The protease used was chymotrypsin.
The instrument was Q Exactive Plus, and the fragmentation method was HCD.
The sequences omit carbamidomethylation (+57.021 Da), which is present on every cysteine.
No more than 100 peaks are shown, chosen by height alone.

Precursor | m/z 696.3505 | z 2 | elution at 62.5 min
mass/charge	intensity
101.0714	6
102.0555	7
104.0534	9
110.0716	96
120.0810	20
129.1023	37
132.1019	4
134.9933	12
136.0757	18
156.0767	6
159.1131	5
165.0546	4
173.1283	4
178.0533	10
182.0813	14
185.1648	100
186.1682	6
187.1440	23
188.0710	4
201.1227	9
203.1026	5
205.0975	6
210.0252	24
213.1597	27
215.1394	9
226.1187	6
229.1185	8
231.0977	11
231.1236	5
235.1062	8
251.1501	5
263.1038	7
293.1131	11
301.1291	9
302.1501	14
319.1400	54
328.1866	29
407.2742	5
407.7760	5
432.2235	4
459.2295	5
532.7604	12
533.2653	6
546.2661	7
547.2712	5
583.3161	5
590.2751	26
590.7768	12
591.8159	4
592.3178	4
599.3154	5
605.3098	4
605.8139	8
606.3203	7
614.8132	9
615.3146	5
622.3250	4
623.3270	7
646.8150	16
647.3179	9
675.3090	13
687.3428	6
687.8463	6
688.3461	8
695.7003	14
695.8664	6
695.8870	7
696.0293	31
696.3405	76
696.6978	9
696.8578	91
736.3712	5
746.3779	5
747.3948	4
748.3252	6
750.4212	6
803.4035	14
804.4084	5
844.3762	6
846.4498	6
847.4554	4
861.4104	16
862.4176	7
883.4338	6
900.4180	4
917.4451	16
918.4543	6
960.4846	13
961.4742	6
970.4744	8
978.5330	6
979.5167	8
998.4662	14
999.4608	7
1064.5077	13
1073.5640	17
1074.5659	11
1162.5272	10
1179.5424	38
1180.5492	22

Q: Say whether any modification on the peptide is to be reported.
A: The answer is no.

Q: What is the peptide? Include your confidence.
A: VIDFNKENIHY
Estimated confidence: secure

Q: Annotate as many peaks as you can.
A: [(182.0813, "y1"), (319.1400, "y2"), (432.2235, "y3"), (546.2661, "y4"), (675.3090, "y5"), (803.4035, "y6"), (917.4451, "y7"), (459.2295, "y7(2+)"), (1064.5077, "y8"), (532.7604, "y8(2+)"), (1179.5424, "y9"), (590.2751, "y9(2+)"), (646.8150, "y10(2+)"), (213.1597, "b2"), (328.1866, "b3"), (960.4846, "b8"), (1073.5640, "b9"), (605.8139, "b10(2+)"), (301.1291, "y2-18"), (900.4180, "y7-17"), (185.1648, "a2"), (687.3428, "p-18(2+)"), (201.1227, "int(ID-28)"), (229.1185, "int(ID)"), (235.1062, "int(DF-28)"), (251.1501, "int(IH)"), (263.1038, "int(DF)"), (102.0555, "E immonium"), (110.0716, "H immonium"), (120.0810, "F immonium"), (136.0757, "Y immonium"), (186.1682, "a2 isotope"), (533.2653, "y8(2+) isotope"), (547.2712, "y4 isotope"), (590.7768, "y9(2+) isotope"), (606.3203, "b10(2+) isotope"), (647.3179, "y10(2+) isotope"), (687.8463, "p-18(2+) isotope"), (688.3461, "p-18(2+) 2nd isotope"), (804.4084, "y6 isotope"), (918.4543, "y7 isotope"), (1074.5659, "b9 isotope"), (1180.5492, "y9 isotope")]

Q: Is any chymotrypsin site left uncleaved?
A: Yes: after F4 (1 in all).